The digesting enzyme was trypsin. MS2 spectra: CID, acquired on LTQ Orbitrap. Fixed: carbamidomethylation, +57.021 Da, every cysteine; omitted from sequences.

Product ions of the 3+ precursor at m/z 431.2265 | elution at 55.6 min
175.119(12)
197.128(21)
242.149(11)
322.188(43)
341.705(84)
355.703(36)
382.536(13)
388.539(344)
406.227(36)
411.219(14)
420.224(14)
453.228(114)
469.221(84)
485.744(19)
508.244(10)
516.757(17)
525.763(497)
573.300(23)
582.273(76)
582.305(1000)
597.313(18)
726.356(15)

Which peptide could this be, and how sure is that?
  GAILHAFEMFR 0.99

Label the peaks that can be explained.
175.119  y1
322.188  y2
453.228  y3
582.273  y4
469.221  y7++
525.763  y8++
582.305  y9++
388.539  y9+++
242.149  b3
355.703  b7++
420.224  b8++
485.744  b9++
516.757  y8-H2O++
573.300  y9-H2O++
411.219  b8-H2O++